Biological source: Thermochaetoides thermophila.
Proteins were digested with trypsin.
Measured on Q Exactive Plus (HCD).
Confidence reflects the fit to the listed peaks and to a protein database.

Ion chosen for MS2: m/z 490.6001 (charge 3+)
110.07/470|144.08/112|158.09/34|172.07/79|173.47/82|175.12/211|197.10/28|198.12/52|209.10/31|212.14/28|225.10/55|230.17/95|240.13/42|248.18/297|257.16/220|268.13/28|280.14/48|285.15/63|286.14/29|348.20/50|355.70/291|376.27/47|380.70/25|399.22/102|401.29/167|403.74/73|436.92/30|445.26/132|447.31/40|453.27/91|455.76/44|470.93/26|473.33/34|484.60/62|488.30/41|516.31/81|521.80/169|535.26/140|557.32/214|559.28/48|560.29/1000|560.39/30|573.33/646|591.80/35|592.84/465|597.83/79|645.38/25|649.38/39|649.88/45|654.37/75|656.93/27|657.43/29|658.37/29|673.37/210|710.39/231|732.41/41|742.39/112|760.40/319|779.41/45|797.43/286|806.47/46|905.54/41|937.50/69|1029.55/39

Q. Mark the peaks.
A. 175.12 y_1 +R; 401.29 y_3 +LI; 516.31 y_4 +D; 573.33 y_5 +G; 710.39 y_6 +H; 355.70 y_6^2+; 797.43 y_7 +S; 399.22 y_7^2+; 455.76 y_8^2+ +I; 445.26 b_2 +(+229.16)-TN; 560.29 b_3 +D; 673.37 b_4 +I; 760.40 b_5 +S; 535.26 b_8^2+ +HGD; 591.80 b_9^2+ +L; 158.09 y_1-NH3; 779.41 y_7-H2O; 742.39 b_5-H2O; 645.38 a_4; 732.41 a_5; 484.60 precursor-H2O^3+; 197.10 int. SH-CO; 225.10 int. SH; 286.14 int. GDL; 110.07 imm H; 230.17 whole tag

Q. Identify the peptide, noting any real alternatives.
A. (+229.16)-TNDISHGDLIR
Estimated confidence: 0.99

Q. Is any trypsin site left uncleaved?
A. No missed sites.

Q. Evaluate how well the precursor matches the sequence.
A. The calculated m/z comes out at 490.6018, for an error of -3.6 ppm.